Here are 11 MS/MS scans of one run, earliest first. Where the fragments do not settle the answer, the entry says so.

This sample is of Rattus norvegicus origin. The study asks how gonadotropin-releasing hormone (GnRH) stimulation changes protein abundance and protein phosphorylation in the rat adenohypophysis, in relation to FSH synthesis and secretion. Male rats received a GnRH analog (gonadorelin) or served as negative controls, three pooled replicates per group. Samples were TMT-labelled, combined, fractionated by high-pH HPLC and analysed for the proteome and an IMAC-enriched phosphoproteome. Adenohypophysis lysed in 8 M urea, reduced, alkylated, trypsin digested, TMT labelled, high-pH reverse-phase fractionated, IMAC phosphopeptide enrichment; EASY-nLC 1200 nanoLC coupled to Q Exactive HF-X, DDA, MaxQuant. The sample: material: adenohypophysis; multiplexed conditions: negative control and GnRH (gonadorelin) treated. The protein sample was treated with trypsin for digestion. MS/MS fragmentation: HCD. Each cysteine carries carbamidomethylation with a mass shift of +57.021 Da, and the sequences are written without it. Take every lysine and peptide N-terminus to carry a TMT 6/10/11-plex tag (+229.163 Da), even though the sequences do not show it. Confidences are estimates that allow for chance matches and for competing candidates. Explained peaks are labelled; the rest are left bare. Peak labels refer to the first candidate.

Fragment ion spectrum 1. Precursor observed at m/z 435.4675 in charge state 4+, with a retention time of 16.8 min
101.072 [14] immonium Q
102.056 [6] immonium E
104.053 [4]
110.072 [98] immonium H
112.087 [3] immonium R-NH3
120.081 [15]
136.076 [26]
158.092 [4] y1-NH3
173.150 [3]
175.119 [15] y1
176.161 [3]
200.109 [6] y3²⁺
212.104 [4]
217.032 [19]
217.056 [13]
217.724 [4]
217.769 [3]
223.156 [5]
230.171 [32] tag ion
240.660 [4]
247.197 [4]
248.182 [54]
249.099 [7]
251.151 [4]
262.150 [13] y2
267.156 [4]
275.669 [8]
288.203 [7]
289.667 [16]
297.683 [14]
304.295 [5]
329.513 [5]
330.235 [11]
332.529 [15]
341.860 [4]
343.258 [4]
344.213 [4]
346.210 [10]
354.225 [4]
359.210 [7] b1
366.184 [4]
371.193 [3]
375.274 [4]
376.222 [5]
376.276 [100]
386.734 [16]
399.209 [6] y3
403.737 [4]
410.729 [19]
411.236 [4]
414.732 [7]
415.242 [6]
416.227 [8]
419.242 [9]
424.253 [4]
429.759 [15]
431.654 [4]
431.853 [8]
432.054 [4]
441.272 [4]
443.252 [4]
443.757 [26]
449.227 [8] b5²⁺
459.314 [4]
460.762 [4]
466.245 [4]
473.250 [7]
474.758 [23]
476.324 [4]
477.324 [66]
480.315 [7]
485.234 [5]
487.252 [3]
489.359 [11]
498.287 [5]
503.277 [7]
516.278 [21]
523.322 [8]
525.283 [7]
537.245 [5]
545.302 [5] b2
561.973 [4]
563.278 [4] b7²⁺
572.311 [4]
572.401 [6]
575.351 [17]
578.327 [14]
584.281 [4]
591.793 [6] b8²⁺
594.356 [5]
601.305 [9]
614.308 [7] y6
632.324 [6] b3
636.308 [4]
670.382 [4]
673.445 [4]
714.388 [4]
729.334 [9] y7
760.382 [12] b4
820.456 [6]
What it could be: {"EWSQHIN[Deamidated]GASHSR": "strong"}
Formula: C71[13C]4H112N23[15N]O24
Matched intensity: 24%

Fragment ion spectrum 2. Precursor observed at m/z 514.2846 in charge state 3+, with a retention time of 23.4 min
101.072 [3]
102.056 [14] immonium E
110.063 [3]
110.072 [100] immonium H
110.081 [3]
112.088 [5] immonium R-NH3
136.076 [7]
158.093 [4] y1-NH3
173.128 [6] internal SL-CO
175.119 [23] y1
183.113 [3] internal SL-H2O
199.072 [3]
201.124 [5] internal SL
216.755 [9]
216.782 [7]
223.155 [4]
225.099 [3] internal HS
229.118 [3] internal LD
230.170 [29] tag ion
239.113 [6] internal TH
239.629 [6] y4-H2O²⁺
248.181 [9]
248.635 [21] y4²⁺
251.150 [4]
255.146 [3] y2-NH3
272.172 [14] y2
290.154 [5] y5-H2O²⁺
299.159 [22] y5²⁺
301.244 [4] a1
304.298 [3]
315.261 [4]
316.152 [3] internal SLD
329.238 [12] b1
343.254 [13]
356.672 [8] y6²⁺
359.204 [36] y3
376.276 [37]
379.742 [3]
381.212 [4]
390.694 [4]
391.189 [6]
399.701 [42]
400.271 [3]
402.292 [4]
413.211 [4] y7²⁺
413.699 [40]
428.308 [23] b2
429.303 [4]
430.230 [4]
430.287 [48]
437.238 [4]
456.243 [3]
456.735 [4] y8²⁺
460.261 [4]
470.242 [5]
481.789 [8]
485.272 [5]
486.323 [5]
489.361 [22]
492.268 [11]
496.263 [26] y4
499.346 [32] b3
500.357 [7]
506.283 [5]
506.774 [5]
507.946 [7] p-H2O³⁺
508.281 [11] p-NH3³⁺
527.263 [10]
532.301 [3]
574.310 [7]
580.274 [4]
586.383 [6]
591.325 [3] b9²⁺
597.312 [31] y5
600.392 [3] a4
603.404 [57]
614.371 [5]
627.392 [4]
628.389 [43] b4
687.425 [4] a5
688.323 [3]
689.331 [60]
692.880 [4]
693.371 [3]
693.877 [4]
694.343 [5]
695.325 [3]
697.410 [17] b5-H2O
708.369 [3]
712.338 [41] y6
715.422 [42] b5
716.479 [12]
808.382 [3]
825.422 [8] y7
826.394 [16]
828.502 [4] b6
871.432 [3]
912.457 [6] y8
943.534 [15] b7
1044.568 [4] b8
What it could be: {"VVAESLDTHSPR via the M+1 peak": "very strong"}
Formula: C63[13C]4H111N18[15N]O22
Matched intensity: 54%

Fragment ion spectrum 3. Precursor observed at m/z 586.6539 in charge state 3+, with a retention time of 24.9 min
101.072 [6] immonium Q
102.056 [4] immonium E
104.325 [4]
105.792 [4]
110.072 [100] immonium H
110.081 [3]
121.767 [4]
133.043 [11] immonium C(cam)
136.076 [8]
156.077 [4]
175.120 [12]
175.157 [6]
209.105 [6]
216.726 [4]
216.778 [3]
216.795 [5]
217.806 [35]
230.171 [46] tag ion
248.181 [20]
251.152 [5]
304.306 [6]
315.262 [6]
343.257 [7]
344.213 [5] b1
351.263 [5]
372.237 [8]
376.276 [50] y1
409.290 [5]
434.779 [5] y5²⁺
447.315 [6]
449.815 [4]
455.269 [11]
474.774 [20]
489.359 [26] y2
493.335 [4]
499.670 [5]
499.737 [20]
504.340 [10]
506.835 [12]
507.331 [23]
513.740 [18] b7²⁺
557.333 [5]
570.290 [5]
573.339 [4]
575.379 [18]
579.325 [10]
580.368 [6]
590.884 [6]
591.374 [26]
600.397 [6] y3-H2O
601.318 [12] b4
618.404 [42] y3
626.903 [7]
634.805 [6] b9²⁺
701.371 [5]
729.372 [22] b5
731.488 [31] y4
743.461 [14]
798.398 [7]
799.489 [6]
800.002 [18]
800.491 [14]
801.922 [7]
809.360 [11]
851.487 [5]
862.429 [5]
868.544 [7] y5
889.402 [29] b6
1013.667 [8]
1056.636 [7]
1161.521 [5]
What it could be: {"NEGAQCHLELK via the M+1 peak": "very strong"}
Formula: C69[13C]8H127N19[15N]2O23S
Matched intensity: 47%
Protein match: PHD finger protein 3 (Phf3, D3ZKI5)

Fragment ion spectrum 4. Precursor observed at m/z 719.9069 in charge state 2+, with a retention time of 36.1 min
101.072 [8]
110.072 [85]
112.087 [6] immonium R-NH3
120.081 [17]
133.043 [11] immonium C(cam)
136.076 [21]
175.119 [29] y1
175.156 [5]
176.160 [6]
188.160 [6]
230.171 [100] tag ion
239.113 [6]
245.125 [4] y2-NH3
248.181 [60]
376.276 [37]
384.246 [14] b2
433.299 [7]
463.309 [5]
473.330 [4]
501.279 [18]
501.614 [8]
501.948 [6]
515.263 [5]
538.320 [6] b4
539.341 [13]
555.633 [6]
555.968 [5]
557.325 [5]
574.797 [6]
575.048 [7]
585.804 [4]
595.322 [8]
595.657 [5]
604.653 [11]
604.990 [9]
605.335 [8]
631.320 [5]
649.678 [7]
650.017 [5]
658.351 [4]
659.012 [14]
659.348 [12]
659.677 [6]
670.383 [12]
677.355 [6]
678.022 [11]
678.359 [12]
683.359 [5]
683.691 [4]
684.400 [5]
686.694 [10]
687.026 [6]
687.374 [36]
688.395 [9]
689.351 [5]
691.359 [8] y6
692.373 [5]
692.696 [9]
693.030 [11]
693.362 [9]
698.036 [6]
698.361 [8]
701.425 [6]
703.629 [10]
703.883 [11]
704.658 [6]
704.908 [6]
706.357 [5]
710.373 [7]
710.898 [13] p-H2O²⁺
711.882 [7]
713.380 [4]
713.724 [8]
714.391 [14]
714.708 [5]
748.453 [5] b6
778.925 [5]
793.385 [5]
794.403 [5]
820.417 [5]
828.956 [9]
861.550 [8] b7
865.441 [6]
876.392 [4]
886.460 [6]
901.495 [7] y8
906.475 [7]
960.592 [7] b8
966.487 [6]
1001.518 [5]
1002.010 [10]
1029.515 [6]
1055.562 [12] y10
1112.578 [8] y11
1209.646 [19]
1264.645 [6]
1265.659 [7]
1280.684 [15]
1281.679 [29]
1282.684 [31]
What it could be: {"PGPGPLLVGCSR": "strong"}
Formula: C60[13C]4H108N17[15N]O17S
Matched intensity: 21%
Protein match: FMR1 autosomal homolog 2 (Fxr2, A0A8J8YNR6)

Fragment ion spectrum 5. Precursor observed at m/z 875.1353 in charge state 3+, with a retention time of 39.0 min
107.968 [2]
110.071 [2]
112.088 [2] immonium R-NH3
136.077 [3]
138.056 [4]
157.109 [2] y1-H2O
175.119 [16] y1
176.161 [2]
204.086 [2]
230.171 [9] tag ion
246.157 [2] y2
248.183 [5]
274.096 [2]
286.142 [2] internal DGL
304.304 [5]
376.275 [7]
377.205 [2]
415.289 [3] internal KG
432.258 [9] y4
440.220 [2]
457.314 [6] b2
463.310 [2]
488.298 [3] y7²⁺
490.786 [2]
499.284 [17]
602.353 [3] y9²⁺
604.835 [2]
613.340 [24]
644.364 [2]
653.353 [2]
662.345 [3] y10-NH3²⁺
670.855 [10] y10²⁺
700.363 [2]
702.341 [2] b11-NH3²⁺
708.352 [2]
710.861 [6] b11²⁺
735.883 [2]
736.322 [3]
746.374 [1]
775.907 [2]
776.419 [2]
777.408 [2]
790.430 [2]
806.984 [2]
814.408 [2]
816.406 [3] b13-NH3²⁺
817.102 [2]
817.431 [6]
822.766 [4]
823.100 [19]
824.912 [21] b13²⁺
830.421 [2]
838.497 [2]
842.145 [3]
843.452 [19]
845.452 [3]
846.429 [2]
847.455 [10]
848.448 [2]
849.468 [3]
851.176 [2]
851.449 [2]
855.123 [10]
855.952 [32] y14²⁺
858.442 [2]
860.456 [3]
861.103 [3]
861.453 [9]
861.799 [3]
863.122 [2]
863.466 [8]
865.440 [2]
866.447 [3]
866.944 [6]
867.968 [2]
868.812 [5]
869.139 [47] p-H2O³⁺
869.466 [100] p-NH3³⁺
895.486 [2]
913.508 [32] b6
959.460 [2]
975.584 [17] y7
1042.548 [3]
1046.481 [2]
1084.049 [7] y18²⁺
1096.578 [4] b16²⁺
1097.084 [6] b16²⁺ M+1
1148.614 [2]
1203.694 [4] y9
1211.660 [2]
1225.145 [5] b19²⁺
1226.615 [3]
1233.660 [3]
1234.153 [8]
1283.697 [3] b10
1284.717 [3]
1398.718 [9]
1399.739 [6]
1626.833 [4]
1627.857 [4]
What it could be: {"ARPFPDGLAEDIDKGEVSAR with a sodium ion in place of a proton (+21.982 Da) (unlocalised)": "weak"}

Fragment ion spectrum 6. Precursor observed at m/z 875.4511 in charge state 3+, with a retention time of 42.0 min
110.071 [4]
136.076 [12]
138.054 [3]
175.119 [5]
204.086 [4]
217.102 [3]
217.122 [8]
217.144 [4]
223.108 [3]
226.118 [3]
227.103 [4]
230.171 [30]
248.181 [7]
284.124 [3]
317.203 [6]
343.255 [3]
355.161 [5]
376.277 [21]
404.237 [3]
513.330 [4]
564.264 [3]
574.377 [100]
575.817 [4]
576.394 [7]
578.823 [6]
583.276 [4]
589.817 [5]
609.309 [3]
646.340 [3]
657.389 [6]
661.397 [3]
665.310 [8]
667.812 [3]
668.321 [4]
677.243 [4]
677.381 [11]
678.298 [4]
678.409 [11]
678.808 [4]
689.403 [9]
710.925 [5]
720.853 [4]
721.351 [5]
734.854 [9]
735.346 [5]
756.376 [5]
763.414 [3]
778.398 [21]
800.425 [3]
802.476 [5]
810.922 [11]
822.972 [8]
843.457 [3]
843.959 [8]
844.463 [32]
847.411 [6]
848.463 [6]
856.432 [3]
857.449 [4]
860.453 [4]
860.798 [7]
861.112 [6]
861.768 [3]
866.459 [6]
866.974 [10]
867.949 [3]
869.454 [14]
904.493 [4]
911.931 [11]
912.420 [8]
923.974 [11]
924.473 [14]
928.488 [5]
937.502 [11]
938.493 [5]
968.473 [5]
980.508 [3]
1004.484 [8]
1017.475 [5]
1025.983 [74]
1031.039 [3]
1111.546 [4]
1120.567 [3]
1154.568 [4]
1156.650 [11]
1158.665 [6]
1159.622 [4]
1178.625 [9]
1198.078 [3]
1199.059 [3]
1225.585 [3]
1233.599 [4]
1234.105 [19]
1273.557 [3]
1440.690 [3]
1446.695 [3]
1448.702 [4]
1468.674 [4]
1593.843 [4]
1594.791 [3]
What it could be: unidentified

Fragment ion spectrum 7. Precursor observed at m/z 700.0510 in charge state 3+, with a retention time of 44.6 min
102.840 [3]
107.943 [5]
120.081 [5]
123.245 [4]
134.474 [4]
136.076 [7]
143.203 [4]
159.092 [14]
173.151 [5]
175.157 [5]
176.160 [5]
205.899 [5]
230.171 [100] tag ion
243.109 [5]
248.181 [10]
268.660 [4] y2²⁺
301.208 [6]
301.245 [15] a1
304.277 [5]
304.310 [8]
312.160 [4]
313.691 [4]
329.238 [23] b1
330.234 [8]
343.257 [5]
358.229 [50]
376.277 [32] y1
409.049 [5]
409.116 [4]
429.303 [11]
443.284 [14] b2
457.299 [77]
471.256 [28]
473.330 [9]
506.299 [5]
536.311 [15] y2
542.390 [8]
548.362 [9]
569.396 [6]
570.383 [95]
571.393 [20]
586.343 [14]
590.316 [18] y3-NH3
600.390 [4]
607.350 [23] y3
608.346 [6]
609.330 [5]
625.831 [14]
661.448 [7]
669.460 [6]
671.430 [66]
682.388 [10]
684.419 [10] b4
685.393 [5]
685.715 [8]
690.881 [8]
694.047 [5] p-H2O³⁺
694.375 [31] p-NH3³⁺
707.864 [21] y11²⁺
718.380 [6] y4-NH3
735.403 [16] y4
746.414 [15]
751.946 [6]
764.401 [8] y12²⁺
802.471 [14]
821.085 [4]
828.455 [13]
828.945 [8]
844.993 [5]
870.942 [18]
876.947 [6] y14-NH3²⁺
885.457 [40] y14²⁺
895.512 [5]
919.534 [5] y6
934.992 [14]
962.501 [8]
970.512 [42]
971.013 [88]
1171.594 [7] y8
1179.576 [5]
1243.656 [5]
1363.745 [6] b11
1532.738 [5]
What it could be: {"VNQIGSVTEAIQACK + a sodium ion in place of a proton (+21.982 Da) (site open)": "strong"}
Protein match: Gamma-enolase (Eno2, P07323)

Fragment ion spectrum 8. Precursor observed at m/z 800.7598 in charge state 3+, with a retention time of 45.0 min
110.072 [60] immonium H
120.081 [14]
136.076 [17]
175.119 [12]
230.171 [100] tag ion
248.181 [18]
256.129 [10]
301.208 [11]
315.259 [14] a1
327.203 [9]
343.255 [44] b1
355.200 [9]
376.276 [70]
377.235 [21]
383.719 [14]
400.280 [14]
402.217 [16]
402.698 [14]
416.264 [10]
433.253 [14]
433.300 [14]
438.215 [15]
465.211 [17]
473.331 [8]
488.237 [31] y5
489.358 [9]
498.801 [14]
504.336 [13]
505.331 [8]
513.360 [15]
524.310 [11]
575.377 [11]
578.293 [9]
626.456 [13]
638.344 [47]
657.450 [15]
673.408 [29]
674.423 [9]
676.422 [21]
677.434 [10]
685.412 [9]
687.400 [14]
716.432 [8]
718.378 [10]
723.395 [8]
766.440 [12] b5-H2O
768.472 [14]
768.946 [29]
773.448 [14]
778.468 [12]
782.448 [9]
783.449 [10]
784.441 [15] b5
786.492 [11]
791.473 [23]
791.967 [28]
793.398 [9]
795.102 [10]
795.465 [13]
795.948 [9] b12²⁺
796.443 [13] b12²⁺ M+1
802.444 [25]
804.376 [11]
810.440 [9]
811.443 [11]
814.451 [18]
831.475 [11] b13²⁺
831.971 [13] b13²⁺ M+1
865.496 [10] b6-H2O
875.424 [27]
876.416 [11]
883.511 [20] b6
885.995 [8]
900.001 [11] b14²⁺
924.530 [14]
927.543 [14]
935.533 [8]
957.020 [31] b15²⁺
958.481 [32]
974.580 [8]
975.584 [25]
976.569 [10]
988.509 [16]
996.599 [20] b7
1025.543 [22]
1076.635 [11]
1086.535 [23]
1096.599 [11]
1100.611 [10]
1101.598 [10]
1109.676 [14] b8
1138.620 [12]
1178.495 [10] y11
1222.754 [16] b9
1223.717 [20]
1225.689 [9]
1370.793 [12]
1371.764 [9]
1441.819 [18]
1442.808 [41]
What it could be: {"IPEQSVLLLHACAHNPTGVD": "very strong"}
Formula: C102[13C]4H171N28[15N]O32S
Matched intensity: 27%
Protein match: Aspartate aminotransferase, mitochondrial (Got2, P00507)
Specificity: one end was not made by the enzyme

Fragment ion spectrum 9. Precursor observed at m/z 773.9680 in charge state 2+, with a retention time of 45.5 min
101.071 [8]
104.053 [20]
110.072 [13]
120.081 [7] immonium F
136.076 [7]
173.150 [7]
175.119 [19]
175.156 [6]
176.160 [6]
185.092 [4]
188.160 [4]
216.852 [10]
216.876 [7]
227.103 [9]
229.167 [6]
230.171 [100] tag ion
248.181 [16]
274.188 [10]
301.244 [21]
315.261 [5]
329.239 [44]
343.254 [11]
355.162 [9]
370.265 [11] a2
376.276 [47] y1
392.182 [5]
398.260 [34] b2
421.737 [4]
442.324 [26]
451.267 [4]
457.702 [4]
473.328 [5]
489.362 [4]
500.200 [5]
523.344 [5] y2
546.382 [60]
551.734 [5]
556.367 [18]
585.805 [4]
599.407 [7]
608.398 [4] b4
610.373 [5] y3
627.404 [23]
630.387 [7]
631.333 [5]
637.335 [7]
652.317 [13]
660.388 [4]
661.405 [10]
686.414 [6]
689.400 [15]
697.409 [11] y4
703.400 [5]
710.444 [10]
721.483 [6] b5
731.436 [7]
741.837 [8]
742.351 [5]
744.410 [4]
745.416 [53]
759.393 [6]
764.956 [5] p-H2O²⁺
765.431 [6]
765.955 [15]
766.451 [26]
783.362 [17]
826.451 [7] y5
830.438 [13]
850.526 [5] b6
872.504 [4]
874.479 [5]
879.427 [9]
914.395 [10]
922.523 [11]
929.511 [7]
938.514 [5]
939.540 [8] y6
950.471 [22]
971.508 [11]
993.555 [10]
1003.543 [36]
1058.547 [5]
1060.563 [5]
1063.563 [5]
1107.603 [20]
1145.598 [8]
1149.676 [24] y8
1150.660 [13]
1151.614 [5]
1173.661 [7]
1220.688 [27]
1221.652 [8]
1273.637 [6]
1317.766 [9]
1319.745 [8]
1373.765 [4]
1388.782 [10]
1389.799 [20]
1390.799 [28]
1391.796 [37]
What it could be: {"PAPILESSFK": "very strong"}
Formula: C67[13C]8H121N13[15N]2O19
Matched intensity: 22%
Protein match: AP-3 complex subunit beta (Ap3b2, A0ABK0LE23)

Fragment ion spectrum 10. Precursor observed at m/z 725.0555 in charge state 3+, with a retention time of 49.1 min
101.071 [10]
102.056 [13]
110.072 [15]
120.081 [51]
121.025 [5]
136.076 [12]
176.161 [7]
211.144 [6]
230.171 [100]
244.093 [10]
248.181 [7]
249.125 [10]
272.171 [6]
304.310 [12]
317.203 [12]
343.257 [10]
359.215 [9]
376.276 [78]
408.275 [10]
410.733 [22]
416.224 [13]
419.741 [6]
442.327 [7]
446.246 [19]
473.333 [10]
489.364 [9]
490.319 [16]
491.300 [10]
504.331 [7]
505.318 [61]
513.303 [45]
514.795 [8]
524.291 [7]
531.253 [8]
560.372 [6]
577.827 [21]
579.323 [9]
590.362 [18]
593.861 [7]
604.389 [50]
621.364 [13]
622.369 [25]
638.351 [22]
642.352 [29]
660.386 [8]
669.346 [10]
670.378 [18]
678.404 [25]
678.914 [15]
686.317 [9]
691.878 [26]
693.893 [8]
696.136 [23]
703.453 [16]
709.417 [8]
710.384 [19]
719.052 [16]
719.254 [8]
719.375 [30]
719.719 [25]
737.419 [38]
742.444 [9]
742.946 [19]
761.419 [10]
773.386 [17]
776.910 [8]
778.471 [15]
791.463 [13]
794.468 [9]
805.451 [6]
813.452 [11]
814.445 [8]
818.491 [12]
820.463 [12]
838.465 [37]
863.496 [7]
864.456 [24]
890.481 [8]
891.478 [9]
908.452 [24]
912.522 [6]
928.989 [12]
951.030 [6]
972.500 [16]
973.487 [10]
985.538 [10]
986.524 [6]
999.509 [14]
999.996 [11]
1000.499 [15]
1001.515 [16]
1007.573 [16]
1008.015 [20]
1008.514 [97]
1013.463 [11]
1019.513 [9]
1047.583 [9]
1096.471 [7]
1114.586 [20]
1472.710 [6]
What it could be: no confident match

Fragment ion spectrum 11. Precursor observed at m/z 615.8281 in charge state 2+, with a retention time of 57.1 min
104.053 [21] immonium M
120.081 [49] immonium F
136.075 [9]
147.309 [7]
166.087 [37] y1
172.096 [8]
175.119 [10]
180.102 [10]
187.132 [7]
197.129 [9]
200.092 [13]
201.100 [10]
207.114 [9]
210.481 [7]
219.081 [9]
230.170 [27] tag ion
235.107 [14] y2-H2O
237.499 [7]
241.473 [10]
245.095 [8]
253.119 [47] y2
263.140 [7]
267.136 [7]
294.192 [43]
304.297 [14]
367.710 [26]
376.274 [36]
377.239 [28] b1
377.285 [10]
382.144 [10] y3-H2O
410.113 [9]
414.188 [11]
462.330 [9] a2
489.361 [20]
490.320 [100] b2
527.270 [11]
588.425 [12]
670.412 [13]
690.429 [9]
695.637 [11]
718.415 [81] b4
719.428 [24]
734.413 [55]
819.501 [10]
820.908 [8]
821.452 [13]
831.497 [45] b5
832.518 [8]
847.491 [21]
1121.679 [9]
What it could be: {"FLPMLM[Oxidation]SF": "weak", "FLPM[Oxidation]LMSF": "weak"}
Too few site-determining ions to place the modification firmly.